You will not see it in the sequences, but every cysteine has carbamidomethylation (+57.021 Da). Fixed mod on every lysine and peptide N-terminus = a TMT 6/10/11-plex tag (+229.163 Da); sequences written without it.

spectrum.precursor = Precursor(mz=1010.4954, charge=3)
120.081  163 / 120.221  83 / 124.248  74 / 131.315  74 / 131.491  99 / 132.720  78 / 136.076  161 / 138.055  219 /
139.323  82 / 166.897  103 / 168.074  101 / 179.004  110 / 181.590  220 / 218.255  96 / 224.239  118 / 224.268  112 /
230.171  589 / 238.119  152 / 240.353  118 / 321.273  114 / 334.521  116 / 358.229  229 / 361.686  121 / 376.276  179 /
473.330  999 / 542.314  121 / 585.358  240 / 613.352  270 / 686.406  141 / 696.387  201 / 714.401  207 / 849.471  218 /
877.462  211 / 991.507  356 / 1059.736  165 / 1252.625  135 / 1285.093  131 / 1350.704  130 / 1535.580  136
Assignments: 376.276 is y(1); 473.330 is y(2); 358.229 is b(2); 542.314 is b(4); 613.352 is b(5); 714.401 is b(6); 877.462 is b(7); 991.507 is b(8); 696.387 is b(6)-H2O; 585.358 is a(5); 686.406 is a(6); 849.471 is a(7); 120.081 is imm(F); 136.076 is imm(Y); 230.171 is whole tag
Proposed peptide: AGPSATYNFTQSPSANEM(+15.99)TNNQPK (fairly confident, 90%)
Formula: C123[13C]8H203N33[15N]2O45S | Calculated monoisotopic mass: 3028.4602 Da | Error: +1.4 ppm | Intensity explained: 60% | Bonds covered: 8 of 23 | Source protein: Melanoma-associated antigen D1 (Maged1, Q9ES73) | Residues: 157-180 | Order not shown by the fragments: A1-G2, P3-S4, F9-Q22

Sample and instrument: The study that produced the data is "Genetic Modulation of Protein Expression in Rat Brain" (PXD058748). Source organism: Rattus norvegicus. Sample details: material: whole brain. The digest was prepared with trypsin. Instrument = Orbitrap Fusion; fragmentation = HCD.